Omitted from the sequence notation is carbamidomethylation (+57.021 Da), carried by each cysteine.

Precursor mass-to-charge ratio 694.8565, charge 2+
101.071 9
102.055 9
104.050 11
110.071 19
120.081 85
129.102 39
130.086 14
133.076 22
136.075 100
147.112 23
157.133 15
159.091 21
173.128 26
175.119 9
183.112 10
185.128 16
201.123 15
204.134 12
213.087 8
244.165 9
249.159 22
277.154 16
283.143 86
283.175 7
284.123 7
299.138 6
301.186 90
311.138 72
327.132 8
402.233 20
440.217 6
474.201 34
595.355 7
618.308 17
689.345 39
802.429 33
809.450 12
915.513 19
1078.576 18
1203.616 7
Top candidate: FYYLIASETPGK (prob. 99%)
PTMs: none | Molecular formula: C67H97N13O19 | Precursor error: -2.8 ppm | Share of listed intensity explained: 81% | Backbone bonds with an ion: 9 of 11 | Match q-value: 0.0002 | Source protein: Kallistatin (SERPINA4, P29622) | Location: 62-73 | Observed mass: 1387.698 Da
Fragment ions:
ion	m/z
immonium E	102.055
immonium F	120.081
y1-H2O	129.102
y1-NH3	130.086
immonium Y	136.075
y1	147.112
internal-IA-CO	157.133
internal-IA	185.128
y2	204.134
internal-YL-CO	249.159
internal-YL	277.154
a2	283.143
y3-H2O	283.175
internal-YY-CO	299.138
y3	301.186
b2	311.138
internal-YY	327.132
y4	402.233
internal-YYL	440.217
b3	474.201
y6	618.308
y7	689.345
y8	802.429
y9	915.513
y10	1078.576

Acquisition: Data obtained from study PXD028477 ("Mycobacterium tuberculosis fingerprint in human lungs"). The study's record names Homo sapiens and Mycobacterium tuberculosis H37Rv. The sample: material: exhaled breath condensate; extract: total protein, trypsin digest. The digesting enzyme was trypsin. Instrument used: Q Exactive HF-X.